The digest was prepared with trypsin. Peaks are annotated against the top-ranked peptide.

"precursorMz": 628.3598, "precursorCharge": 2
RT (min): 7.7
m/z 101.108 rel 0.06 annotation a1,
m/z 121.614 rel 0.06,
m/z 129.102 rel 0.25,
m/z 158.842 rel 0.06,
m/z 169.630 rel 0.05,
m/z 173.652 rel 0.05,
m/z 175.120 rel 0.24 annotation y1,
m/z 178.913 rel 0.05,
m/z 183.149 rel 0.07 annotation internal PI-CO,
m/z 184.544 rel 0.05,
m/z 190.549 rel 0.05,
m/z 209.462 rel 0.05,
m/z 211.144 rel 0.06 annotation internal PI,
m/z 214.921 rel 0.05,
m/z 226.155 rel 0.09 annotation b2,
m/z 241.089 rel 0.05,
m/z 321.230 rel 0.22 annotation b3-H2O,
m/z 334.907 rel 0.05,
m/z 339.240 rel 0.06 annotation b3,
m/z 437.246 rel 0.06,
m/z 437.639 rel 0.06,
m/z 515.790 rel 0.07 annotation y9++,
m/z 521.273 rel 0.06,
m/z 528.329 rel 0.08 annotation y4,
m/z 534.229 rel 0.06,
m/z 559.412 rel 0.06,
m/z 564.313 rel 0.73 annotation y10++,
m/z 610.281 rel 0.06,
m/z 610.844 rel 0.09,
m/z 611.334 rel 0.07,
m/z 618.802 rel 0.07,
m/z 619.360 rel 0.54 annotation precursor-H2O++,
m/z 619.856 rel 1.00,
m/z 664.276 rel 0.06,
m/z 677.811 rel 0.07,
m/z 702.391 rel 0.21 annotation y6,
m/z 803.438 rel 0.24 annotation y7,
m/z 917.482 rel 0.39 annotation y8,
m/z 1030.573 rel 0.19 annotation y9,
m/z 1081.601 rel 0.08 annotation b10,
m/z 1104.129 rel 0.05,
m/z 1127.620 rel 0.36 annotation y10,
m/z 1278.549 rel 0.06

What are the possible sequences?
KPINTSSPQKR, probability 99%

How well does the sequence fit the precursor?
The calculated m/z comes out at 628.3595, for an error of +0.5 ppm.

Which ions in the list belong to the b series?
b2, b3 and b10.